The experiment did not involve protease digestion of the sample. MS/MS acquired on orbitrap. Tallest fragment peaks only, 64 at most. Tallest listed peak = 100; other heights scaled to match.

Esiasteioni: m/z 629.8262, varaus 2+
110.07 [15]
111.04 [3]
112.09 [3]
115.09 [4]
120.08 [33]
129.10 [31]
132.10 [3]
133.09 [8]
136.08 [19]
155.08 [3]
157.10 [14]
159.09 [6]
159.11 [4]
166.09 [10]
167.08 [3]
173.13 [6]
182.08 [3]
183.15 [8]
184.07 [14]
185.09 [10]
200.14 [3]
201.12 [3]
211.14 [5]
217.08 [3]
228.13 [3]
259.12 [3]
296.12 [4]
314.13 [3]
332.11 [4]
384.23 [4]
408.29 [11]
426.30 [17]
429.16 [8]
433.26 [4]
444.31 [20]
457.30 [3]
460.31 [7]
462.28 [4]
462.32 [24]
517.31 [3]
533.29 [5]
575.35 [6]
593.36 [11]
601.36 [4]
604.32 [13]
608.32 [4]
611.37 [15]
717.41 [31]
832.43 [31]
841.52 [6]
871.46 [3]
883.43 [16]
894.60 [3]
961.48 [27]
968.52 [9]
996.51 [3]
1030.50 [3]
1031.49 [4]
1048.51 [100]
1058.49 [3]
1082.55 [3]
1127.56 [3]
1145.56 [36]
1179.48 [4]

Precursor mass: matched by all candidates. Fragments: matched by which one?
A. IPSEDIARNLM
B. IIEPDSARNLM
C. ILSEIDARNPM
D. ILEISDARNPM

Choose A, IPSEDIARNLM. Per candidate, the matched b and y ions number 9 for A, 4 for B, 1 for C and 1 for D.

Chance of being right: 99%
Peak labels: y4 533.29; y5 604.32; y6 717.41; y7 832.43; y8 961.48; y9 1048.51; y10 1145.56; b2 211.14; b9 996.51; y9-H2O 1030.50; y9-NH3 1031.49; a2 183.15; a9 968.52; internal PSE-H2O 296.12; internal PSE 314.13; internal SED 332.11; internal PSED 429.16; immonium R-NH3 112.09